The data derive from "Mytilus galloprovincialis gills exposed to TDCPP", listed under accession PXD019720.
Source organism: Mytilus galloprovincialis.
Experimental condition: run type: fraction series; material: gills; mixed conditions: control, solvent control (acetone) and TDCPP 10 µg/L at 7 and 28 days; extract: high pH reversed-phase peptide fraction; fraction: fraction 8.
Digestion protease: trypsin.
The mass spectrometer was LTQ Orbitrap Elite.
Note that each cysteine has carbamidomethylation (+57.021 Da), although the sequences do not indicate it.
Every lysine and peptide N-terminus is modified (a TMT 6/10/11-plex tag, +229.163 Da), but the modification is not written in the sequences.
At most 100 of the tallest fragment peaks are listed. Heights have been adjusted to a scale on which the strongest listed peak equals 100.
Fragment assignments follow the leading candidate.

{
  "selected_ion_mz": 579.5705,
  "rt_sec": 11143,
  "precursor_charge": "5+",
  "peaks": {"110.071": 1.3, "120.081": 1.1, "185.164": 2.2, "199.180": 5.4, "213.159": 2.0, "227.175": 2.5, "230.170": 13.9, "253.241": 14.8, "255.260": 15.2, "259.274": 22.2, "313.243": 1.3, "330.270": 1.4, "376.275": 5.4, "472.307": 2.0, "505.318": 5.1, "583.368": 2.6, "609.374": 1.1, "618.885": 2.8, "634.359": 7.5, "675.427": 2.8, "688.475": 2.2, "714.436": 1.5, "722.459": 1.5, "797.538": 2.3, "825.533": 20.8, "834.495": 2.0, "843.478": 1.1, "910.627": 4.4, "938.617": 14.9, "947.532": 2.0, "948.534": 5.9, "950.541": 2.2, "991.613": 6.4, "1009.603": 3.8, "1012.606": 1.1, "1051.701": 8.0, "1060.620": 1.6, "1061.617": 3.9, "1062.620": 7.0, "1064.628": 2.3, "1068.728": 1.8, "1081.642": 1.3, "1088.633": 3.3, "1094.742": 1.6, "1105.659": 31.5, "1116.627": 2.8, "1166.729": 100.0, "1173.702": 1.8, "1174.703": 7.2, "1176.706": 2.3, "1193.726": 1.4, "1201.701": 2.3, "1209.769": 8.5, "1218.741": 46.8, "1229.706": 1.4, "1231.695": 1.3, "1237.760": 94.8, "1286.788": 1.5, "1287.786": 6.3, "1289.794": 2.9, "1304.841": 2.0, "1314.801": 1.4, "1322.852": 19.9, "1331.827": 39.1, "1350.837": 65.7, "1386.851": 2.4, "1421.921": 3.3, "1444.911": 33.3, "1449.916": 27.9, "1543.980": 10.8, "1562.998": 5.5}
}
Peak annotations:
mz,ion
376.275,y1 +K
505.318,y2 +E
634.359,y3 +E
991.613,y4 +K
1105.659,y5 +N
1218.741,y6 +I
1331.827,y7 +L
1444.911,y8 +L
1543.980,y9 +V
688.475,b2 +TK
825.533,b3 +H
938.617,b4 +L
1051.701,b5 +L
1166.729,b6 +D
1237.760,b7 +A
1350.837,b8 +L
1449.916,b9 +V
1562.998,b10 +L
1088.633,y5-NH3
1314.801,y7-NH3
797.538,a3
910.627,a4
1209.769,a7
1322.852,a8
1421.921,a9
185.164,internal LV-CO
199.180,internal LL-CO
213.159,internal LV
227.175,internal LL
472.307,internal NK
714.436,internal INKE
110.071,H immonium
230.170,cleaved tag
First choice: TKHLLDALVLLINKEEK
Estimated probability: 99%
PTMs: only the fixed ones
Error: -0.9 ppm
Bonds covered: 15 of 16
Precursor neutral mass: 2892.816 Da
Residues the ladder does not order: T1-K2